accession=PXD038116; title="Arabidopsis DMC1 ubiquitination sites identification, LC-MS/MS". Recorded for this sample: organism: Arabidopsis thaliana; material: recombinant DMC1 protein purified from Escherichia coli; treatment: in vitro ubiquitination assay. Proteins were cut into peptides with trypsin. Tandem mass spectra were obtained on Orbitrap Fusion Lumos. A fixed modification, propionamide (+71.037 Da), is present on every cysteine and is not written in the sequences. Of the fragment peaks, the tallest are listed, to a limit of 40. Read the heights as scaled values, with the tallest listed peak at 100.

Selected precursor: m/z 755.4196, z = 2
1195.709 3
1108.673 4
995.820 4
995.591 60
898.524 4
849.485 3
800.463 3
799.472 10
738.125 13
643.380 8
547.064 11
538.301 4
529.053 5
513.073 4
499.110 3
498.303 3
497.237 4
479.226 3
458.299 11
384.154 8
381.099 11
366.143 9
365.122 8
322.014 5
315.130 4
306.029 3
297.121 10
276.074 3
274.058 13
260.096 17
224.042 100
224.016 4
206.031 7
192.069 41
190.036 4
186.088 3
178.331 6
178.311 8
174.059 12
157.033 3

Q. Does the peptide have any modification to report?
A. No modifications to list.

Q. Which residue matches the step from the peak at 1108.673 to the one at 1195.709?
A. Subtraction gives 87.036, which matches the residue mass of serine (S) (87.032).

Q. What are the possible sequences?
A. {"EGQSLPVGVGQPTLK": 0.99}

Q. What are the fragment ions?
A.
ion	m/z
y(4)	458.299
y(6)	643.380
y(8)	799.472
y(10)	995.591
y(10)²⁺	498.303
y(11)	1108.673
y(12)	1195.709
b(3)	315.130
b(3)-H2O	297.121
b(4)-H2O	384.154
b(5)-H2O	497.237
int. PVGVGQ	538.301

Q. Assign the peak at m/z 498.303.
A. The ion at m/z 498.303 is y(10)²⁺, corresponding to the last 10 residues (PVGVGQPTLK), charge 2+.